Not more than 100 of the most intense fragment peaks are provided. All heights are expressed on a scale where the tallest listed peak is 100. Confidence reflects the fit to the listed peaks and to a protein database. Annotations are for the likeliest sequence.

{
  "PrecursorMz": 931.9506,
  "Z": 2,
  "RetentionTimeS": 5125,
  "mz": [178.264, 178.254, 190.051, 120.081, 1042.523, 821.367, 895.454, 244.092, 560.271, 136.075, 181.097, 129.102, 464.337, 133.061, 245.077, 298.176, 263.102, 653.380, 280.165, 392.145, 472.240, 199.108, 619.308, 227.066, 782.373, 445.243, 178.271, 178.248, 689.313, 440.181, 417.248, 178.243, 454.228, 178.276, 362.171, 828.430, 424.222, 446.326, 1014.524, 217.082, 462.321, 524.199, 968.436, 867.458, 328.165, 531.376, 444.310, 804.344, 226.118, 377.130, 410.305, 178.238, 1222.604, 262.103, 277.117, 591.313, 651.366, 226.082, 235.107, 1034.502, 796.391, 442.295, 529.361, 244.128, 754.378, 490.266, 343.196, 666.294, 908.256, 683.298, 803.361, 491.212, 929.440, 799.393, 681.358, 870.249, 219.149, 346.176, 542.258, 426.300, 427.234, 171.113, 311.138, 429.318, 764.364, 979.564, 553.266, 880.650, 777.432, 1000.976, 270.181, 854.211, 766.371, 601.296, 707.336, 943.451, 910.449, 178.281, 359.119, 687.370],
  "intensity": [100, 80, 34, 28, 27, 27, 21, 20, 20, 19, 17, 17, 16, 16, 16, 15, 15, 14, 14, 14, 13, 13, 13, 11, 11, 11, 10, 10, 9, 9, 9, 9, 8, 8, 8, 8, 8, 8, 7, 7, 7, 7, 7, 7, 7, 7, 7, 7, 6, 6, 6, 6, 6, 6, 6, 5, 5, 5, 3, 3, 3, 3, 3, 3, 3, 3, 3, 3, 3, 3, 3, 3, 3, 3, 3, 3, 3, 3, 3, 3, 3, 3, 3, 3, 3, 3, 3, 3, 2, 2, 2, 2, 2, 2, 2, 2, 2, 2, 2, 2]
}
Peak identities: y1 +N at 133.061, y2 +E at 262.103, y3 +D at 377.130, y4 +F at 524.199, y7 +PTV at 821.367, y8 +F at 968.436, b3 +VDK at 343.196, b4 +E at 472.240, b5 +F at 619.308, b6 +Y at 782.373, b7 +L at 895.454, b8 +F at 1042.523, y2-H2O at 244.092, y2-NH3 at 245.077, y3-H2O at 359.119, y7-H2O at 803.361, y7-NH3 at 804.344, b4-H2O at 454.228, b5-H2O at 601.296, b6-H2O at 764.364, b10-H2O at 1222.604, a5 at 591.313, a6 at 754.378, a7 at 867.458, a8 at 1014.524, int PTV-H2O at 280.165, int PTV at 298.176, int FPT-H2O at 328.165, int FPT at 346.176, int VFD at 362.171, int FDE at 392.145, int FYL at 424.222, int EFY at 440.181, int FPTV at 445.243, int VFDE at 491.212, int EFYL at 553.266, int PTVFD at 560.271, int PTVFDE at 689.313, Imm-F at 120.081, Imm-Y at 136.075
Possible sequences:
1) VDKEFYLFPTVFDEN - 0.99
Chemical formula: C89H123N17O27 | Monoisotopic mass: 1861.8774 Da | Error: +4.9 ppm | Explained intensity: 44% | Source protein: Ceruloplasmin (CP, P00450) | Organism: Homo sapiens | Observed mass: 1861.887 Da | Order not shown by the fragments: V1-K3, P9-V11

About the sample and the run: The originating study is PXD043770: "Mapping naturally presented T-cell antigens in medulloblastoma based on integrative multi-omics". This one is from Homo sapiens. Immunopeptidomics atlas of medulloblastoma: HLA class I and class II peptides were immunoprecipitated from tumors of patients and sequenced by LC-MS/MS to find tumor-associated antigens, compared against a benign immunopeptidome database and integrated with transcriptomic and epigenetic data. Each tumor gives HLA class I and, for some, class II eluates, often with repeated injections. The sample: material: brain tumor tissue; clinical group: medulloblastoma; extract: HLA class II immunoprecipitation (Tü39 and L243). No protease step here; the peptides were measured undigested. Spectra were recorded on Orbitrap Fusion Lumos using HCD fragmentation.